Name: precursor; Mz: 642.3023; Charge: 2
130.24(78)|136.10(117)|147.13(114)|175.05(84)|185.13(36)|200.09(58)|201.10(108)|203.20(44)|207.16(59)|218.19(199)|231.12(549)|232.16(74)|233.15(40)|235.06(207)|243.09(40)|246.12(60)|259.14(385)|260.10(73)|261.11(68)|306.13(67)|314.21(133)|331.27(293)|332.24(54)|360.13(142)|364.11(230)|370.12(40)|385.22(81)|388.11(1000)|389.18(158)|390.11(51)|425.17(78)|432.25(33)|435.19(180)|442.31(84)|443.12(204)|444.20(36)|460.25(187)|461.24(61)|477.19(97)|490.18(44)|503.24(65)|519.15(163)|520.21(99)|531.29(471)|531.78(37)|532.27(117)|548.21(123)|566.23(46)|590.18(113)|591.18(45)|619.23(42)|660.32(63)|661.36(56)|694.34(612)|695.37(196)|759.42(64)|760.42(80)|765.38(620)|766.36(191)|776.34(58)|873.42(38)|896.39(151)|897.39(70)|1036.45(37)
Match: (-17.03)-QFEMAYAELAK - 99%
Chemical formula: C59H86N12O18S
Bond coverage: 9 of 10
From protein: 5-methyltetrahydropteroyltriglutamate--homocysteine methyltransferase (metE, Q117R7)
Measured neutral mass: 1282.590 Da
Identified fragments:
130.24(78) [unknown]|136.10(117) [Y immonium]|147.13(114) [y1]|175.05(84) [unknown]|185.13(36) [unknown]|200.09(58) [y2-H2O]|201.10(108) [y2-NH3]|203.20(44) [unknown]|207.16(59) [unknown]|218.19(199) [y2]|231.12(549) [a2]|232.16(74) [unknown]|233.15(40) [unknown]|235.06(207) [unknown]|243.09(40) [unknown]|246.12(60) [unknown]|259.14(385) [b2]|260.10(73) [unknown]|261.11(68) [unknown]|306.13(67) [unknown]|314.21(133) [y3-NH3]|331.27(293) [y3]|332.24(54) [unknown]|360.13(142) [a3]|364.11(230) [unknown]|370.12(40) [b3-H2O]|385.22(81) [unknown]|388.11(1000) [b3]|389.18(158) [b3 isotope]|390.11(51) [unknown]|425.17(78) [unknown]|432.25(33) [unknown]|435.19(180) [unknown]|442.31(84) [y4-H2O]|443.12(204) [unknown]|444.20(36) [unknown]|460.25(187) [y4]|461.24(61) [y4 isotope]|477.19(97) [unknown]|490.18(44) [unknown]|503.24(65) [unknown]|519.15(163) [b4]|520.21(99) [unknown]|531.29(471) [y5]|531.78(37) [unknown]|532.27(117) [unknown]|548.21(123) [unknown]|566.23(46) [unknown]|590.18(113) [b5]|591.18(45) [b5 isotope]|619.23(42) [unknown]|660.32(63) [unknown]|661.36(56) [unknown]|694.34(612) [y6]|695.37(196) [y6 isotope]|759.42(64) [unknown]|760.42(80) [unknown]|765.38(620) [y7]|766.36(191) [y7 isotope]|776.34(58) [unknown]|873.42(38) [unknown]|896.39(151) [y8]|897.39(70) [y8 isotope]|1036.45(37) [unknown]

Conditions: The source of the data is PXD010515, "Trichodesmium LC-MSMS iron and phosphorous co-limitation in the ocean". Sample from Trichodesmium erythraeum IMS101. Cleaved with trypsin. MS instrument: Orbitrap Fusion. Low-resolution MS/MS; allow 0.5 m/z on fragment masses.